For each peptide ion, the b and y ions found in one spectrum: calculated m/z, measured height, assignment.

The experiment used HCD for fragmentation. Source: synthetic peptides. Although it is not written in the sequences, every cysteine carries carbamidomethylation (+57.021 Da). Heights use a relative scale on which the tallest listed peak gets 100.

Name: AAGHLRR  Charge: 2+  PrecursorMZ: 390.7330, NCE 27
    143.081:24 (b2+)
    175.119:100 (y1+)
    200.103:2 (b3+)
    291.185:26 (y4++)
    303.677:2 (b6++)
    319.696:52 (y5++)
    331.220:9 (y2+)
    337.162:24 (b4+)
    355.214:34 (y6++)
    444.304:16 (y3+)
    450.246:22 (b5+)
    581.363:4 (y4+)
    606.347:62 (b6+)
    638.385:10 (y5+)

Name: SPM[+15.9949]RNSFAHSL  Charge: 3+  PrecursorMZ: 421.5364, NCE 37
    110.071:100 (imm. H)
    132.102:13 (y1+)
    185.092:4 (b2+)
    219.134:15 (y2+)
    301.639:2 (b5++)
    345.155:1 (b6++)
    356.193:10 (y3+)
    427.230:5 (y4+)
    466.241:4 (y8++)
    522.738:2 (b9++)
    539.759:2 (y9++)
    574.298:3 (y5+)
    588.285:2 (y10++)
    602.271:3 (b5+)
    661.330:2 (y6+)
    689.304:2 (b6+)
    775.373:2 (y7+)
    907.409:3 (b8+)

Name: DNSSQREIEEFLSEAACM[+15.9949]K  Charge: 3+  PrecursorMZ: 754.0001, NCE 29
    147.113:27 (y1+)
    230.077:17 (b2+)
    294.148:16 (y2+)
    317.109:5 (b3+)
    409.175:5 (b7++)
    454.179:24 (y3+)
    463.210:4 (y8++)
    465.717:5 (b8++)
    525.216:36 (y4+)
    530.239:16 (b9++)
    594.760:46 (b10++)
    596.253:49 (y5+)
    668.294:24 (b11++)
    724.836:5 (b12++)
    725.296:30 (y6+)
    812.328:100 (y7+)
    817.344:12 (b7+)
    925.412:25 (y8+)
    930.428:19 (b8+)
    1059.470:14 (b9+)
    1072.480:8 (y9+)
    1188.513:34 (b10+)
    1335.581:17 (b11+)

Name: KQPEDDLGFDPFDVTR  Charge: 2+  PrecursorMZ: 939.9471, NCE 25
    175.119:4 (y1+)
    257.161:24 (b2+)
    276.167:4 (y2+)
    354.214:1 (b3+)
    375.235:18 (y3+)
    483.256:4 (b4+)
    490.262:3 (y4+)
    598.283:12 (b5+)
    637.330:1 (y5+)
    713.310:14 (b6+)
    734.383:100 (y6+)
    811.870:88 (y14++)
    826.394:8 (b7+)
    849.410:13 (y7+)
    875.900:24 (y15++)
    883.416:2 (b8+)
    996.479:7 (y8+)
    1030.484:5 (b9+)
    1053.500:23 (y9+)
    1145.511:39 (b10+)
    1166.584:14 (y10+)
    1281.611:8 (y11+)
    1396.638:3 (y12+)
    1622.733:3 (y14+)

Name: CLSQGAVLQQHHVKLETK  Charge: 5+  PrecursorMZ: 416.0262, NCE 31
    147.113:71 (y1+)
    248.160:100 (y2+)
    274.122:69 (b2+)
    361.154:47 (b3+)
    377.203:19 (y3+)
    427.758:26 (y7++)
    454.261:57 (y11+++)
    487.284:16 (y12+++)
    489.213:5 (b4+)
    490.287:39 (y4+)
    496.288:43 (y8++)
    546.234:40 (b5+)
    560.317:18 (y9++)
    618.382:45 (y5+)
    624.346:32 (y10++)
    680.888:77 (y11++)
    717.451:32 (y6+)
    730.423:6 (y12++)
    854.509:38 (y7+)
    991.568:15 (y8+)

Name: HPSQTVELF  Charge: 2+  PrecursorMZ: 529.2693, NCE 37
    166.086:100 (y1+)
    235.119:100 (b2+)
    276.132:6 (b5++)
    279.170:27 (y2+)
    322.151:4 (b3+)
    325.666:2 (b6++)
    450.210:12 (b4+)
    551.257:41 (b5+)
    650.326:30 (b6+)
    779.368:61 (b7+)
    892.452:7 (b8+)

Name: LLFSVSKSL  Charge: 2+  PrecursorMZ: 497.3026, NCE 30
    132.102:17 (y1+)
    219.134:9 (y2+)
    227.175:93 (b2+)
    347.229:21 (y3+)
    374.244:6 (b3+)
    384.219:23 (y7++)
    431.755:4 (b8++)
    434.261:38 (y4+)
    461.276:4 (b4+)
    533.329:26 (y5+)
    620.361:60 (y6+)
    767.430:100 (y7+)
    862.503:4 (b8+)
    880.514:13 (y8+)

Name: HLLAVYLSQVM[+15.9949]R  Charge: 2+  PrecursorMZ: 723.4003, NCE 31
    175.119:6 (y1+)
    251.150:100 (b2+)
    364.234:19 (b3+)
    435.271:20 (b4+)
    534.340:12 (b5+)
    549.281:2 (y4+)
    636.313:8 (y5+)
    697.403:5 (b6+)
    749.397:7 (y6+)
    810.487:2 (b7+)
    912.461:19 (y7+)
    1011.529:9 (y8+)
    1082.566:16 (y9+)
    1195.650:30 (y10+)
    1308.734:6 (y11+)

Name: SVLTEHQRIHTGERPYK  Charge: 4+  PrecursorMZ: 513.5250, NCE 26
    187.108:9 (b2+)
    507.939:3 (y12+++)
    550.953:3 (y13+++)
    584.636:21 (y14+++)
    622.331:100 (y15+++)
    692.876:2 (y11++)
    761.405:1 (y12++)
    825.927:1 (y13++)

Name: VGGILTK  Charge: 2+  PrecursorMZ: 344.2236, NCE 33
    147.113:63 (y1+)
    157.097:18 (b2+)
    214.119:9 (b3+)
    248.160:89 (y2+)
    361.245:48 (y3+)
    474.329:4 (y4+)
    531.350:18 (y5+)
    541.334:2 (b6+)
    588.372:100 (y6+)

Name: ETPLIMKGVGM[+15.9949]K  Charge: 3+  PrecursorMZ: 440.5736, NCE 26
    147.113:8 (y1+)
    231.098:7 (b2+)
    318.181:7 (y6++)
    351.170:9 (y3+)
    383.701:23 (y7++)
    440.243:51 (y8++)
    441.234:9 (b4+)
    450.238:3 (y4+)
    485.276:5 (b9++)
    496.785:28 (y9++)
    507.260:23 (y5+)
    545.312:100 (y10++)
    554.318:3 (b5+)
    587.304:9 (b11++)
    595.835:3 (y11++)
    635.354:12 (y6+)
    766.395:15 (y7+)
    879.479:15 (y8+)
    992.563:3 (y9+)

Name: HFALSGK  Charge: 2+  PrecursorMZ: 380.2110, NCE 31
    147.113:55 (y1+)
    204.134:52 (y2+)
    285.135:96 (b2+)
    291.166:100 (y3+)
    356.172:54 (b3+)
    404.250:23 (y4+)
    469.256:19 (b4+)
    475.287:33 (y5+)
    622.356:44 (y6+)